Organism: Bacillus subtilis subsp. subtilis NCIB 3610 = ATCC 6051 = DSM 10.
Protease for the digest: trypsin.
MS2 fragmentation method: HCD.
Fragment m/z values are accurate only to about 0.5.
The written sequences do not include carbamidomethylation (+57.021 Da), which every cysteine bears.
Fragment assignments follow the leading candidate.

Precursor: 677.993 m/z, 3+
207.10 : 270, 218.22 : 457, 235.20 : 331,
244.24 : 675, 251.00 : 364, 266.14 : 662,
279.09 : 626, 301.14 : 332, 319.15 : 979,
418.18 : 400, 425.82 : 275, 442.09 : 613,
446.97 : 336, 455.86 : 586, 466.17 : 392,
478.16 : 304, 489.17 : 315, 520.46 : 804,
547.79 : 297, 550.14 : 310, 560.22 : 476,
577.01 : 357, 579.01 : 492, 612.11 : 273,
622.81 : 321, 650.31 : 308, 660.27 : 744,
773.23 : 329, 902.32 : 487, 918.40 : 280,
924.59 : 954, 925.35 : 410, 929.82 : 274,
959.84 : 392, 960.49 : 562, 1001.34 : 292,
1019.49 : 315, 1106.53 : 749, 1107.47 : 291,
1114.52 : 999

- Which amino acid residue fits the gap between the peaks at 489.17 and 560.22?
  A gap of 71.05 fits alanine (A), residue mass 71.04.

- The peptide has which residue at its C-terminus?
  Lysine (K)

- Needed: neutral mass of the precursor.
  By the relation M = (m/z − 1.00728) × 3, M is 2030.957 Da.

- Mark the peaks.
  - 218.22: y2
- 319.15: y3
- 418.18: y4
- 489.17: y5
- 560.22: y6
- 622.81: y12++
- 918.40: y9
- 924.59: y16++
- 959.84: y17++
- 1001.34: y10-H2O
- 1019.49: y10
- 1106.53: y11
- 1107.47: y11 M+1
- 1114.52: b9

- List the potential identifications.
  LAYDYYHSTTEQAAVTAK
Certainty: 99%

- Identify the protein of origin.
  Ribonuclease Z (rnz, P54548), residues 241 to 258.

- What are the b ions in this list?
  b9.

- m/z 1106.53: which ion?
  The peak at m/z 1106.53 belongs to y11, i.e. the last 11 residues (STTEQAAVTAK), charge 1+.

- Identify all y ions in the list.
  y2, y3, y4, y5, y6, y9, y10, y11, y12, y16 and y17.